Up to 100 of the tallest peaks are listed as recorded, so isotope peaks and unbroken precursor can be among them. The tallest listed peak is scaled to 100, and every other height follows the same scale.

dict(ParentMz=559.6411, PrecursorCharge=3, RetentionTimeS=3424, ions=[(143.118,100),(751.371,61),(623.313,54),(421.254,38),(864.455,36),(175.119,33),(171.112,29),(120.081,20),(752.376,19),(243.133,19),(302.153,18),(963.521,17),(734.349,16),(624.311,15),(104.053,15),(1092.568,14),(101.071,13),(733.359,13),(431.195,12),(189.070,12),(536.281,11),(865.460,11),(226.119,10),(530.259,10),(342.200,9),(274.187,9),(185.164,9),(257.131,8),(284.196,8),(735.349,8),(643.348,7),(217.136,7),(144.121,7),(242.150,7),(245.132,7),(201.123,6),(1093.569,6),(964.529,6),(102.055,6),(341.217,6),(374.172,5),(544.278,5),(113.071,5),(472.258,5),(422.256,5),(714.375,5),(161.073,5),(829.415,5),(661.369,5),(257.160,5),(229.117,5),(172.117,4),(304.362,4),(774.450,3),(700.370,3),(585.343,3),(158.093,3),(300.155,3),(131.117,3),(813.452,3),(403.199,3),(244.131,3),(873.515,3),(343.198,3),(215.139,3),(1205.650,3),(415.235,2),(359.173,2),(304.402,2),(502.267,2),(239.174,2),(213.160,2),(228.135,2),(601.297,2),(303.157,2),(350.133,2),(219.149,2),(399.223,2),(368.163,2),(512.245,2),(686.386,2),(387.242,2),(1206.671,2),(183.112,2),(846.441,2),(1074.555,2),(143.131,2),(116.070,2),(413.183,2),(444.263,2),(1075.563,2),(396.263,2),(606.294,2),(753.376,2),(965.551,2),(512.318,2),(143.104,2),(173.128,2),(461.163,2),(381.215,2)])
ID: GVLAMLEVIRSDFAR
ID confidence: high
Mods: none
Elemental formula: C74H125N21O21S
Mass error: -3.9 ppm
Bond coverage: 7 of 14
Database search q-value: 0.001
Source protein: RRM domain-containing protein (PCOR1329_LOCUS37341, A0ABN9TAY4)
Location: 1266-1280
Residues whose order the peaks leave open: G1-A4, R10-A14
Peaks accounted for:
102.055	Imm-E
104.053	Imm-M
120.081	Imm-F
158.093	y1-NH3
175.119	y1
284.196	internal-VLA
341.217	b4
342.200	internal-LEV
350.133	internal-SDF
374.172	internal-MLE
415.235	internal-VLAM
472.258	b5
585.343	b6
686.386	a7
714.375	b7
733.359	y6-H2O
734.349	y6-NH3
735.349	y6-NH3 isotope
751.371	y6
752.376	y6 isotope
753.376	y6 2nd isotope
813.452	b8
846.441	y7-H2O
864.455	y7
865.460	y7 isotope
963.521	y8
964.529	y8 isotope
1074.555	y9-H2O
1075.563	y9-H2O isotope
1092.568	y9
1093.569	y9 isotope
1205.650	y10

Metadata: Organism(s): Prorocentrum donghaiense. Sample details: material: cells (field phytoplankton); setting: coastal sea, dinoflagellate bloom area; extract: tryptic peptides, high-pH reversed-phase fraction. The digestion used trypsin. These are HCD spectra acquired on Q Exactive HF.